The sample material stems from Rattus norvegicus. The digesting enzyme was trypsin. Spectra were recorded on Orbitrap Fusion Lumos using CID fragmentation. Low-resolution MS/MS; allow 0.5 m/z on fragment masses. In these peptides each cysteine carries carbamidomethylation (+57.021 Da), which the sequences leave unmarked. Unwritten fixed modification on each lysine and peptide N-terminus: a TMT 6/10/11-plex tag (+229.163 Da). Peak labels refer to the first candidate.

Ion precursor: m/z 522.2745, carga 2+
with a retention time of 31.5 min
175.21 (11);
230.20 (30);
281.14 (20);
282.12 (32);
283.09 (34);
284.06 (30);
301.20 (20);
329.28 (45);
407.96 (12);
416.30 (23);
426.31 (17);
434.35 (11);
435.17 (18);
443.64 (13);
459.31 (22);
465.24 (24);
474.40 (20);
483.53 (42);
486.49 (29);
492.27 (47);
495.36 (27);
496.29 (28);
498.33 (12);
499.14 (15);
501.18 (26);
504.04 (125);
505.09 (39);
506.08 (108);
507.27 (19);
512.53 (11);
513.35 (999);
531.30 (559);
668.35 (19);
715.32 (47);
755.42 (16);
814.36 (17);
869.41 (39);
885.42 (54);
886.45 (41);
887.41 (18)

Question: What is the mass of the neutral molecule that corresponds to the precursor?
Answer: 1042.534 Da = 2 × (m/z − 1.00728).

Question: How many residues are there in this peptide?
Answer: Length: 7 residues.

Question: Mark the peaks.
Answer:
301.20,a1
329.28,b1
416.30,b2
495.36,y4-H2O
496.29,y4-NH3
531.30,b3
668.35,b4
715.32,y6
755.42,b5
869.41,b6

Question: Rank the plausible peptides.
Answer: VSDHSNR (prob. 0.99)

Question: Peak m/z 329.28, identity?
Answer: The ion b1 gives the peak at m/z 329.28; it corresponds to the first residue (V), charge 1+.

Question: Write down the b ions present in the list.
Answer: b1, b2, b3, b4, b5 and b6.

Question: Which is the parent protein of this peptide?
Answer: Protein transport protein Sec31A (Sec31a, Q9Z2Q1), residues 207 to 213.